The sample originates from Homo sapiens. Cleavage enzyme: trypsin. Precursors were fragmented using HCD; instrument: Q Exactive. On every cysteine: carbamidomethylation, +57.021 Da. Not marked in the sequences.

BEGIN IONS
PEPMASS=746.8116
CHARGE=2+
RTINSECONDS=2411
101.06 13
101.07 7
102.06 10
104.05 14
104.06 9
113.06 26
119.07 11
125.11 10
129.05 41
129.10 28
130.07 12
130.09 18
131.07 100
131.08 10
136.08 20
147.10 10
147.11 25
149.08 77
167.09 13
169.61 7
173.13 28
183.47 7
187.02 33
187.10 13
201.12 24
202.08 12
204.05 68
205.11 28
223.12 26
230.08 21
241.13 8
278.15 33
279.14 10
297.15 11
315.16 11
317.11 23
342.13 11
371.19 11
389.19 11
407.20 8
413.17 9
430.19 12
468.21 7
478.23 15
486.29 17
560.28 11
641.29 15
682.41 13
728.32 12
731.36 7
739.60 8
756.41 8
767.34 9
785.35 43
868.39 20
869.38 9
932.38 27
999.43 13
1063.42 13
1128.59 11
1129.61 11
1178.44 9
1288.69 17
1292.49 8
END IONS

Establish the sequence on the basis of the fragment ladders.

Precursor record: m/z 746.8116 | charge 2+ | neutral mass 1491.609 Da.

y series from the C-terminal end, starting value H2O + H+ (19.018):
y1 147.11: +128.09 = K
y2 278.15: +131.04 = M
y3 407.20: +129.05 = E
y4 478.23: +71.03 = A
y5 641.29: +163.06 = Y
y6 728.32: +87.03 = S
y7 785.35: +57.03 = G
y8 932.38: +147.03 = M(+15.99)
y9 1063.42: +131.04 = M
y10 1178.44: +115.02 = D
y11 1292.49: +114.05 = N
Step from the last y ion to MH+: 200.13 = a gap (could be L/I + S, or T + V, in either order)

b ladder (N-terminus first), start = proton (1.007):
b2 201.12: +200.11 = a gap (could be L/I + S, or T + V, in either order)
b3 315.16: +114.04 = N
b4 430.19: +115.03 = D

The steps fix [gap 200.11]NDMM[+15.9949]GSYAEMK, where a mass stands for residues that they leave open.

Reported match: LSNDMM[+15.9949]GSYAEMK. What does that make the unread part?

200.11 Da is LS, whose residues add up to 200.116.
The whole peptide comes to 1491.604 Da, against 1491.609 measured.

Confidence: secure
Peak identities: {"y1": 147.11, "y2": 278.15, "y3": 407.20, "y4": 478.23, "y5": 641.29, "y6": 728.32, "y7": 785.35, "y8": 932.38, "y9": 1063.42, "y10": 1178.44, "y11": 1292.49, "b2": 201.12, "b3": 315.16, "b4": 430.19, "y1-H2O": 129.10, "y1-NH3": 130.09, "y3-H2O": 389.19, "y7-H2O": 767.34, "y9-CH4SO": 999.43, "b3-H2O": 297.15, "b4-NH3": 413.17, "a2": 173.13, "internal SND": 317.11, "imm E": 102.06, "imm M": 104.05, "imm Y": 136.08}